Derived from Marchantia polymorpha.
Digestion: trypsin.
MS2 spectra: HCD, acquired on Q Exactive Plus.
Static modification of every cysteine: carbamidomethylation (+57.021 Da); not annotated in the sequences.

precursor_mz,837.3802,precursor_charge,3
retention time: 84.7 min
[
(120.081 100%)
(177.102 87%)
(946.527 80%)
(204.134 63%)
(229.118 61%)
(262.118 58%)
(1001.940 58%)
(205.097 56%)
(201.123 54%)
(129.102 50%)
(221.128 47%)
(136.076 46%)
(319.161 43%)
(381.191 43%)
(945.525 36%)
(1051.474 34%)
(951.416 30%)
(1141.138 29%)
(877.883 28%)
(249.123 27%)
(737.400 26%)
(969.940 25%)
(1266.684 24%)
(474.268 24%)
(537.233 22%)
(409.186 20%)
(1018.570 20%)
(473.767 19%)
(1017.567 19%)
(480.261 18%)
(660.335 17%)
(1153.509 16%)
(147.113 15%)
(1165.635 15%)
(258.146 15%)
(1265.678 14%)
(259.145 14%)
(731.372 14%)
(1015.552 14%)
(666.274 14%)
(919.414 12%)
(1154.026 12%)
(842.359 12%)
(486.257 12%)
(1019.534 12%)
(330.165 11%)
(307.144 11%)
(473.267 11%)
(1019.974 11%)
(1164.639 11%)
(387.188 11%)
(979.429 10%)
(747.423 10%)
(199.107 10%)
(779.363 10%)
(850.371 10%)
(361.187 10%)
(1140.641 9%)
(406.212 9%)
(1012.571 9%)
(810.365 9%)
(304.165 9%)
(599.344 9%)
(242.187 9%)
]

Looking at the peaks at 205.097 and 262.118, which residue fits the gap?
A difference of 57.021 is observed; it matches glycine (G), residue mass 57.021.

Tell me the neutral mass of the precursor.
It is 2509.119 Da, since (m/z − 1.00728) × 3 gives that value.

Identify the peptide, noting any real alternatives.
1) GFGFVTFADENAM[+15.9949]KEAIESMN[+0.9840]GK	99%

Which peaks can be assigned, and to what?
y1 +K	147.113
y2 +G	204.134
y3 +N[+0.9840]	319.161
y5 +SM	537.233
y6 +E	666.274
y7 +I	779.363
y15(2+)	842.359
y16(2+) +A	877.883
y17(2+) +F	951.416
y18(2+) +T	1001.940
y19(2+) +V	1051.474
y21(2+) +GF	1153.509
b2 +GF	205.097
b3 +G	262.118
b4 +F	409.186
y1-H2O	129.102
y15-CH4SO(2+)	810.365
y17-CH4SO(2+)	919.414
y18-CH4SO(2+)	969.940
a2	177.102
a4	381.191
VT internal	201.123
TF-CO internal	221.128
TF internal	249.123
KE internal	258.146
GFV internal	304.165
IES internal	330.165
immonium F	120.081

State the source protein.
RRM domain-containing protein (AXG93_2415s1390, A0A176VUT7), residues 87 to 109.